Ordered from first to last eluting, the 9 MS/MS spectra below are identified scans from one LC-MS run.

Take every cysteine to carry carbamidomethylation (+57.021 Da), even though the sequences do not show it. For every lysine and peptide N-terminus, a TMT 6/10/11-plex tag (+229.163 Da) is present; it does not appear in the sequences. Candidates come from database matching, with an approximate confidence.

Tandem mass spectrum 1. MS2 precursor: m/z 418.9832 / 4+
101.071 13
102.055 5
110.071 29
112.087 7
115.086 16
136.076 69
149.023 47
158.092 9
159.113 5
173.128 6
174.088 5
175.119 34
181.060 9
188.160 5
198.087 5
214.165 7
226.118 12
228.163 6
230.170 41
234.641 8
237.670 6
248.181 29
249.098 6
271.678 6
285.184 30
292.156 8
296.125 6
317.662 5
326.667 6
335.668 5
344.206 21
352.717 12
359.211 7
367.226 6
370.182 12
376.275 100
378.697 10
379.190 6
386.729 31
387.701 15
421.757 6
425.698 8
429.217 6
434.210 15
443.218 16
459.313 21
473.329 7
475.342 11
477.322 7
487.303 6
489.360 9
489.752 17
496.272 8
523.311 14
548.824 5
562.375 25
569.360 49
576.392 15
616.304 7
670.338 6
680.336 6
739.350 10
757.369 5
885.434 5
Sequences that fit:
1) EHSSSQPQSVK picked at isotope +1 (99%)
Fragment annotation: 101.07 = imm Q, 102.06 = imm E, 110.07 = imm H, 230.17 = whole tag, 292.16 = b3++, 326.67 = b4-H2O++, 335.67 = b4++, 359.21 = b1, 370.18 = b5-H2O++, 376.28 = y1, 379.19 = b5++, 434.21 = b6-H2O++, 443.22 = b6++, 475.34 = y2, 496.27 = b2, 562.38 = y3, 670.34 = b4, 739.35 = b5-H2O, 757.37 = b5, 885.43 = b6

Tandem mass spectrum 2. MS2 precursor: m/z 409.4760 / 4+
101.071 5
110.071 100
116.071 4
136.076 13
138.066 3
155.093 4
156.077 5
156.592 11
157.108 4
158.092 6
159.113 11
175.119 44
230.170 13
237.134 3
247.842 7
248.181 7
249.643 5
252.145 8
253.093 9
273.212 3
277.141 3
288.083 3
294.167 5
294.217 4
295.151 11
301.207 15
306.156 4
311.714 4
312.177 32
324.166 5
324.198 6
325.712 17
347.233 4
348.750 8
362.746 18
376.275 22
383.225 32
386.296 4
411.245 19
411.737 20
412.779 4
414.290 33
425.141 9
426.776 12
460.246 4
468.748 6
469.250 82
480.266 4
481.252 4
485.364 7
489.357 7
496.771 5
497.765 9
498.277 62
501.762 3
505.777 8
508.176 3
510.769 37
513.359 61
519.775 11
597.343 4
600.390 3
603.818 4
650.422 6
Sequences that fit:
1) ALVHDGDTVSVHR (99%)
Fragment annotation: 110.07 = imm H, 156.59 = y2++, 157.11 = y1-H2O, 158.09 = y1-NH3, 175.12 = y1, 230.17 = whole tag, 237.13 = internal VH, 249.64 = y4++, 253.09 = internal HD, 273.21 = a1, 288.08 = internal DGD, 294.17 = y2-H2O, 295.15 = y2-NH3, 301.21 = b1, 306.16 = y11++++, 312.18 = y2, 324.17 = internal SVH, 325.71 = b4++, 383.23 = b5++, 386.30 = a2, 411.25 = y3, 411.74 = b6++, 414.29 = b2, 425.14 = internal HDGD, 460.25 = b7-H2O++, 469.25 = b7++, 480.27 = y4-H2O, 481.25 = y4-NH3, 485.36 = a3, 498.28 = y4, 510.77 = b8-H2O++, 513.36 = b3, 519.78 = b8++, 597.34 = y5, 603.82 = b10-H2O++, 650.42 = b4

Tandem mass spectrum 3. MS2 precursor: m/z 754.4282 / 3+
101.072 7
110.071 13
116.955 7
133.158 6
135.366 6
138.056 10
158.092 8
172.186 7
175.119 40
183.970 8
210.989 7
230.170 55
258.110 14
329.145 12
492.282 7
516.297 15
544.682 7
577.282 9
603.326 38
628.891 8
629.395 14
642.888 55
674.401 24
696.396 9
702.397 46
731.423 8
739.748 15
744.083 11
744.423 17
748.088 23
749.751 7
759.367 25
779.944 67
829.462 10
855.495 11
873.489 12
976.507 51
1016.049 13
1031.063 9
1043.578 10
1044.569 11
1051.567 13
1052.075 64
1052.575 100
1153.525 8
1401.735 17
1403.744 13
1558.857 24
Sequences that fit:
1) GTQSVPAGKPSLQTSSTR picked at isotope +1 (90%)
Protein: GATA zinc finger domain containing 2A (GATAD2A, A0A1D5PFQ6)
Fragment annotation: 101.07 = imm Q, 158.09 = y1-NH3, 175.12 = y1, 230.17 = whole tag, 516.30 = b3, 603.33 = b4, 642.89 = b9++, 674.40 = a5, 702.40 = b5, 731.42 = y12++, 748.09 = prec-H2O+++, 779.94 = y13++, 829.46 = y14++, 855.50 = b13++, 976.51 = y9, 1043.58 = b17++, 1558.86 = y13

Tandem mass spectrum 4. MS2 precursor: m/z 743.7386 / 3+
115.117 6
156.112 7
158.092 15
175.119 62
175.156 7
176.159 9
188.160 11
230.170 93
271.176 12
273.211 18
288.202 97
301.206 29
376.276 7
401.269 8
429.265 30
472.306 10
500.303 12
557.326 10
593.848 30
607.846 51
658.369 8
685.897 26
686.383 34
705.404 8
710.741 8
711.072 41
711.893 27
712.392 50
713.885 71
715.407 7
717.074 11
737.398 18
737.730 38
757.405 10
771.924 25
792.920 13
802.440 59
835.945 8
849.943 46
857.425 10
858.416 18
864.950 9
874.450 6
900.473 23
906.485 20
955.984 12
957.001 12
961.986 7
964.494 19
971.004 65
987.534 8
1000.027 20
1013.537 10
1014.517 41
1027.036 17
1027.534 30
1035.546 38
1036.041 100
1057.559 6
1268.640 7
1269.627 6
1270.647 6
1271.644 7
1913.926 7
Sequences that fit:
1) AQAGEGNKPN(+0.98)SANLELR picked at isotope +1 (90%)
Protein: Pyridoxal kinase (PDXK, A0A8V0YBU4)
Fragment annotation: 158.09 = y1-NH3, 175.12 = y1, 230.17 = whole tag, 271.18 = y2-NH3, 273.21 = a1, 288.20 = y2, 301.21 = b1, 401.27 = a2, 429.27 = b2, 472.31 = a3, 500.30 = b3, 557.33 = b4, 607.85 = b8++, 658.37 = internal EGNK, 713.89 = b10++, 715.41 = y6, 737.40 = prec-H2O+++, 737.73 = prec-NH3+++, 757.41 = b11++, 771.92 = y12++, 792.92 = b12++, 802.44 = y7, 849.94 = b13++, 857.43 = b7, 864.95 = y14++, 900.47 = y15++, 906.49 = b14++, 955.98 = y16-NH3++, 964.49 = y16++, 971.00 = b15++, 1014.52 = y9

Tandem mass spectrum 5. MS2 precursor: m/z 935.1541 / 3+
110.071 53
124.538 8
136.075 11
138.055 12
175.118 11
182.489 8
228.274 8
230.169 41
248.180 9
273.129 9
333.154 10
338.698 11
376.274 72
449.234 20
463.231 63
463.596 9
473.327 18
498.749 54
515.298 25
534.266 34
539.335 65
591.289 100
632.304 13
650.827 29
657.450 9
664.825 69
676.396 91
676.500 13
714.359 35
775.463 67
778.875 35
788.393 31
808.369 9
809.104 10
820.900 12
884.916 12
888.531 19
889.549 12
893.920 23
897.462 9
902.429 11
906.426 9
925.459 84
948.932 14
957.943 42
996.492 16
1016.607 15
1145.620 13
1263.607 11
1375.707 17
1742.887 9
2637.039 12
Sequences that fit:
1) GIDSEGHAANFVETEQIVHYK picked at isotope +1 (99%)
Protein: Phosphatidylinositol-3-phosphatase SAC1 (SACM1L, A0A8V0Z8V8)
Fragment annotation: 110.07 = imm H, 136.08 = imm Y, 230.17 = whole tag, 333.15 = internal ANF, 338.70 = y3++, 376.27 = y1, 463.23 = b7++, 498.75 = b8++, 515.30 = b3, 534.27 = b9++, 539.34 = y2, 591.29 = b10++, 664.83 = b11++, 676.40 = y3, 714.36 = b12++, 775.46 = y4, 778.88 = b13++, 788.39 = b6, 820.90 = b14-NH3++, 884.92 = b15-H2O++, 893.92 = b15++, 897.46 = a7, 925.46 = b7, 948.93 = b16-H2O++, 957.94 = b16++, 996.49 = b8, 1016.61 = y6

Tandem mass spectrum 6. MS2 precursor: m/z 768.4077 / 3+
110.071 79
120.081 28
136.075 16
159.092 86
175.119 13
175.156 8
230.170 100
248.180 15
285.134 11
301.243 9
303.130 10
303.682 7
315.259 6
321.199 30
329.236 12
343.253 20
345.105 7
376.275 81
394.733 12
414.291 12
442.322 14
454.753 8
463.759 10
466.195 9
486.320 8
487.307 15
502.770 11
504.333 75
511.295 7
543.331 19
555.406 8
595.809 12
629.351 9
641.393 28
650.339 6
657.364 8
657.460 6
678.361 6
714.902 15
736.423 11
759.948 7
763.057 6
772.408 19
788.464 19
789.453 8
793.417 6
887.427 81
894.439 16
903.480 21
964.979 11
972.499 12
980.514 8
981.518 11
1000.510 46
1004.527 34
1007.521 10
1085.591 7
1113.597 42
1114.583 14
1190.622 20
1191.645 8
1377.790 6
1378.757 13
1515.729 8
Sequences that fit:
1) IAENN(+0.98)DLLWTDFHQK (90%)
2) IAEN(+0.98)NDLLWTDFHQK (5%)
Too few site-determining ions to place the modification firmly.
Fragment annotation for the first candidate: 110.07 = imm H, 120.08 = imm F, 159.09 = imm W, 230.17 = whole tag, 285.13 = internal FH, 315.26 = a1, 321.20 = y3++, 343.25 = b1, 345.11 = internal NN(+0.98)D, 376.28 = y1, 394.73 = y4++, 414.29 = b2, 486.32 = y2-H2O, 487.31 = y2-NH3, 502.77 = y6++, 504.33 = y2, 543.33 = b3, 595.81 = y7++, 641.39 = y3, 772.41 = b5, 788.46 = y4, 887.43 = b6, 903.48 = y5, 1000.51 = b7, 1004.53 = y6, 1113.60 = b8, 1190.62 = y7

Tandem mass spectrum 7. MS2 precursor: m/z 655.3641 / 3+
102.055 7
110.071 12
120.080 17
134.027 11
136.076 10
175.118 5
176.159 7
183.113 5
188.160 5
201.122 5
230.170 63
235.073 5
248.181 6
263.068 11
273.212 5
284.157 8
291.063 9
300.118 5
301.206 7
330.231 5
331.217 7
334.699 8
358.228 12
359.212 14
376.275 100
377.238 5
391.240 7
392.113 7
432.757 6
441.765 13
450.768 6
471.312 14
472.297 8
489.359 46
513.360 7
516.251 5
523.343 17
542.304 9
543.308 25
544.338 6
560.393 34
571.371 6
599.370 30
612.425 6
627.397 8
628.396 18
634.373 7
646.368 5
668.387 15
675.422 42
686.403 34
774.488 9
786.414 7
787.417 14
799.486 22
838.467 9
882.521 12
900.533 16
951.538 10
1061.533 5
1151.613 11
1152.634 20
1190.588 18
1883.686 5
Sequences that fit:
1) QIQSLTCEVDALK picked at isotope +1 (90%)
Fragment annotation: 102.06 = imm E, 183.11 = internal SL-H2O, 201.12 = internal SL, 230.17 = whole tag, 330.23 = a1, 358.23 = b1, 376.28 = y1, 471.31 = b2, 489.36 = y2, 560.39 = y3, 571.37 = a3, 599.37 = b3, 668.39 = b4-H2O, 675.42 = y4, 686.40 = b4, 774.49 = y5, 799.49 = b5, 882.52 = b6-H2O, 900.53 = b6

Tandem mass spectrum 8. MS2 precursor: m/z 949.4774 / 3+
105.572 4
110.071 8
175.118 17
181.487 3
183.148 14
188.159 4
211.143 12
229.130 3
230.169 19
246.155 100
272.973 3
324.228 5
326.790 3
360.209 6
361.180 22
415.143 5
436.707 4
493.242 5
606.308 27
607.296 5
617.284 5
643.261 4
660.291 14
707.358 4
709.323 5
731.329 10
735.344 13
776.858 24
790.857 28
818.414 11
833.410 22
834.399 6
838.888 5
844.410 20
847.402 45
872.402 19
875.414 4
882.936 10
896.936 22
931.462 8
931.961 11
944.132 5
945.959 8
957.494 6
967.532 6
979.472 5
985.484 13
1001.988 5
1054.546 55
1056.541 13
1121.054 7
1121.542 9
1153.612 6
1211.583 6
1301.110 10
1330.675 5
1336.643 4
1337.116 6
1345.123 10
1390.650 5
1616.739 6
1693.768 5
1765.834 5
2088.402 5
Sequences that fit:
1) FNDEHIPESPYLVPIIAPSDDAR and a sodium ion in place of a proton (+21.982 Da), position not fixed by the fragments (90%)
Fragment annotation: 110.07 = imm H, 175.12 = y1, 183.15 = internal IP-CO, 211.14 = internal IP, 229.13 = y2-NH3, 230.17 = whole tag, 246.16 = y2, 324.23 = internal PII, 361.18 = y3, 415.14 = internal PSDD, 436.71 = b5++, 493.24 = b6++, 606.31 = b3, 617.28 = b8++, 643.26 = y6-NH3, 660.29 = y6, 709.32 = b10++, 731.33 = y7, 735.34 = b4, 790.86 = b11++, 838.89 = b12-NH3++, 844.41 = y8, 847.40 = b12++, 872.40 = b5, 882.94 = y16++, 896.94 = b13++, 931.46 = y17++, 931.96 = y17++ 13C, 957.49 = y9, 985.48 = b6, 1001.99 = b15++, 1054.55 = y10, 1056.54 = y19++, 1121.05 = y20++, 1153.61 = y11, 1301.11 = b21++, 1336.64 = b22++, 1693.77 = b12

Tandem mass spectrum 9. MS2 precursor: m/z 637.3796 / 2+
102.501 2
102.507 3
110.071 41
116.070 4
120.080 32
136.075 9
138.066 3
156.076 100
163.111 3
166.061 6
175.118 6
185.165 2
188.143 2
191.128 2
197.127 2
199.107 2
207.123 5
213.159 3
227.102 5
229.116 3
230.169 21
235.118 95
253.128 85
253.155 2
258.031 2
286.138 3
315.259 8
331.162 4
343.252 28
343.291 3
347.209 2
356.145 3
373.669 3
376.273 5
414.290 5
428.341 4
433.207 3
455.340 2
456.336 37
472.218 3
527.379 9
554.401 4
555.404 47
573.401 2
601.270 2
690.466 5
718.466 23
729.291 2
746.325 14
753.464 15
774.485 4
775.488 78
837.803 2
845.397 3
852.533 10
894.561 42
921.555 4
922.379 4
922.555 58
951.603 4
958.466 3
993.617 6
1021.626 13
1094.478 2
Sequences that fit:
1) LLVYGFVPH (99%)
Protein: Poly [ADP-ribose] polymerase (PARP4, A0A8V0XGA9)
Peptide ends: one end was not made by the enzyme
Fragment annotation: 110.07 = imm H, 120.08 = imm F, 136.08 = imm Y, 138.07 = y1-H2O, 156.08 = y1, 185.17 = internal LV-CO, 197.13 = internal VP, 213.16 = internal LV, 230.17 = whole tag, 235.12 = y2-H2O, 253.13 = y2, 315.26 = a1, 343.25 = b1, 428.34 = a2, 456.34 = b2, 555.40 = b3, 718.47 = b4, 775.49 = b5, 894.56 = a6, 922.56 = b6, 1021.63 = b7

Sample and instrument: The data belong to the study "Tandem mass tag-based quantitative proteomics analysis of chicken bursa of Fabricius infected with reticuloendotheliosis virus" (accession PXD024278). The sample derives from Gallus gallus. Experimental condition: strain: specific-pathogen-free chicken; material: bursa of Fabricius; fraction: 8. Enzymatic digestion was performed using trypsin. Which instrument and fragmentation? Q Exactive Plus and HCD.